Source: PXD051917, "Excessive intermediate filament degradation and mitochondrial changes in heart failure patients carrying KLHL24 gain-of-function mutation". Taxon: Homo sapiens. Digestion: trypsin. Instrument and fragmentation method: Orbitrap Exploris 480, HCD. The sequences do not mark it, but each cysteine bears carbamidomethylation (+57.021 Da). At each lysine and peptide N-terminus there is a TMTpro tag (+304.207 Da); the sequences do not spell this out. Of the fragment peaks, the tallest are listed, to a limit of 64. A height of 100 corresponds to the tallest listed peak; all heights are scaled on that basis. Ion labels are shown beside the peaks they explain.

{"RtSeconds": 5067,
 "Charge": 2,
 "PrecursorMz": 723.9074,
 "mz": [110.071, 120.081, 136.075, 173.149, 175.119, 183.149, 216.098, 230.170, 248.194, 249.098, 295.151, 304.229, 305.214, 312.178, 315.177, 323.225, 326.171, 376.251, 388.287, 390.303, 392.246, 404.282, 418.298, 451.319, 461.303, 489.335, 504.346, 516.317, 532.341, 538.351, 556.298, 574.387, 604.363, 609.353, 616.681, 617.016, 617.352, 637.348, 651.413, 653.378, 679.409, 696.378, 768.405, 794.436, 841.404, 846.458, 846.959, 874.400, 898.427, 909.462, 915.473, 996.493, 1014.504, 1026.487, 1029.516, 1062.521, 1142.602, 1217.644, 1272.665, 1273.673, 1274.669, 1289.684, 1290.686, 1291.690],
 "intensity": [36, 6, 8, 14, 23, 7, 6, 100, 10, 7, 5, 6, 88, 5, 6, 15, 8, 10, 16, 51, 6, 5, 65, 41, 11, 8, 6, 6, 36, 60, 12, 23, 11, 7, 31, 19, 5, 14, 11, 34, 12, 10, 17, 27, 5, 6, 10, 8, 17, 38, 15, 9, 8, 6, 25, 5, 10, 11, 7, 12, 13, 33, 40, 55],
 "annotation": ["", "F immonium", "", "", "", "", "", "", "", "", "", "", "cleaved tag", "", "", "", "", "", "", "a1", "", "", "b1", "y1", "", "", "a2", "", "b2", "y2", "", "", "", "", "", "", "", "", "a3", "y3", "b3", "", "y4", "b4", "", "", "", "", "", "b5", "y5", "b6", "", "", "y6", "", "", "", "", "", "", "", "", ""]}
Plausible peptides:
1. INFDDSK [0.99]
Mods: only the fixed ones
Mass error: -0.6 ppm
Share of listed intensity explained: 44%
Cleavages seen: 6 of 6
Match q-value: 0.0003
Source protein: Switch-associated protein 70 (SWAP70, Q9UH65)
Observed mass: 1445.800 Da
Residues whose order the peaks leave open: none